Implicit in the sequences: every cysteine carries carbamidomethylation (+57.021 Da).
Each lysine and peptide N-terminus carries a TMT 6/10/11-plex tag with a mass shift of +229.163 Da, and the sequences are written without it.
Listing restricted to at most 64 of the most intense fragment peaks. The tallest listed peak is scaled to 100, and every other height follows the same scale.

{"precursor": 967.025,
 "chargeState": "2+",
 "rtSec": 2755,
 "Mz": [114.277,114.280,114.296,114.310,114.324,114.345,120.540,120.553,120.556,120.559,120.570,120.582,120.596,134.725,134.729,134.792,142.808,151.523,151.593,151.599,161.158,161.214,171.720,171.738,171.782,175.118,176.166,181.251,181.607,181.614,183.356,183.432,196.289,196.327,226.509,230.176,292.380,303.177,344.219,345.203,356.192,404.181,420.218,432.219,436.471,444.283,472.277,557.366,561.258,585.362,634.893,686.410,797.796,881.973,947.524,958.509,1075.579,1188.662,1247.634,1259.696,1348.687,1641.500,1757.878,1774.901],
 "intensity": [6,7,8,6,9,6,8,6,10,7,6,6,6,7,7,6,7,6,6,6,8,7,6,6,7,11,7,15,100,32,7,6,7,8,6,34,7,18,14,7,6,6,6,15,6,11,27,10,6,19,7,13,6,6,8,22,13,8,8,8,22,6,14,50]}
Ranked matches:
#1 NQLTFNQIALEEAGR	confident, 99%
Mods: only the fixed ones; Elemental formula: C81[13C]4H138N23[15N]O27; Intensity explained: 32%; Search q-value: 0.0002; From protein: DNA polymerase I (polA, P00582); Taxon: Escherichia coli; Observed mass: 1932.035 Da; Stretches of unproven order: F5-N6, A13-G14
Ion assignments:
175.118 y(1)
303.177 y(3)
344.219 b(1)
356.192 int(NQI)
432.219 y(4)
444.283 a(2)
472.277 b(2)
557.366 a(3)
561.258 y(5)
585.362 b(3)
686.410 b(4)
947.524 b(6)
958.509 precursor-NH3++
1075.579 b(7)
1188.662 b(8)
1247.634 y(11)
1259.696 b(9)
1348.687 y(12)

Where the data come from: Source species: Escherichia coli. Recorded for this sample: strain: DH5-alpha; material: cell lysate digest; medium: LB broth. Protease used: trypsin. MS2 spectra: HCD, acquired on Orbitrap Fusion.